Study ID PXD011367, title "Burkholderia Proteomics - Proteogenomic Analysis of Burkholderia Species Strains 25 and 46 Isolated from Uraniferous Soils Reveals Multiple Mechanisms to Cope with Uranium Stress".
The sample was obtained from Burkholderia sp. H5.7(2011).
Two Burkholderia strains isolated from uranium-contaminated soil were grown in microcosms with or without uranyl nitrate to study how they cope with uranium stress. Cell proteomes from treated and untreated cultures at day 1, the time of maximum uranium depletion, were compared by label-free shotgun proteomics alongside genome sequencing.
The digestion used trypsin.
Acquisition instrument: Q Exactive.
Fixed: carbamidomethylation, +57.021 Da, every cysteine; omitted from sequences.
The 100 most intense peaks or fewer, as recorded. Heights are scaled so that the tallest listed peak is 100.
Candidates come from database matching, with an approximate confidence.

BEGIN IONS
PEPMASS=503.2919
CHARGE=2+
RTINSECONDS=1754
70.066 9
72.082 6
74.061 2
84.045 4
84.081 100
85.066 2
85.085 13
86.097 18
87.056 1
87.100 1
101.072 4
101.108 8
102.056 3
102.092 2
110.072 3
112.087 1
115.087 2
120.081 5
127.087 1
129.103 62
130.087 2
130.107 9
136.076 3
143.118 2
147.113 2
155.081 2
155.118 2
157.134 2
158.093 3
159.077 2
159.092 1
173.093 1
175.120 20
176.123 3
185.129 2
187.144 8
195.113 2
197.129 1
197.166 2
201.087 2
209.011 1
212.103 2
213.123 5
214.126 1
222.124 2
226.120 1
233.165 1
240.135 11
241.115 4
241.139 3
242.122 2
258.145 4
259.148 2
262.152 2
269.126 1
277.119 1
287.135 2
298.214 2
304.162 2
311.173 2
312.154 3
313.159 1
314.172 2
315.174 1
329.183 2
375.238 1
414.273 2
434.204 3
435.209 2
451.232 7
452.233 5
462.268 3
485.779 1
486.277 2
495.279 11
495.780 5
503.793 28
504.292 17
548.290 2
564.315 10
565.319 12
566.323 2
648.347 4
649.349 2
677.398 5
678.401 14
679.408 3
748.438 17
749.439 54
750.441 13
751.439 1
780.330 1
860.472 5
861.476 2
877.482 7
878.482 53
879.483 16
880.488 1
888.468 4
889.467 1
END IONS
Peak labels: immonium E-H2O 84.045; immonium K-NH3 84.081; immonium K-NH3 13C 85.085; immonium L/I 86.097; immonium L/I 13C 87.100; a1 101.108; immonium E 102.056; immonium R-NH3 112.087; immonium F 120.081; y1-NH3 158.093; y1 175.120; y1 13C 176.123; b4-NH3^2 213.123; b2-H2O 240.135; b2-H2O 13C 241.139; b2 258.145; b2 13C 259.148; y2-NH3 287.135; int(ALL) 298.214; y2 304.162; b3-H2O 311.173; b3-NH3 312.154; int(EAL) 314.172; b3 329.183; y3-NH3 434.204; y3 451.232; y4 564.315; y5 677.398; y6 748.438; y7 877.482
ID: KEALLFER (99%)
Modified residues: none | Mass error: +3.7 ppm | Intensity explained: 38% | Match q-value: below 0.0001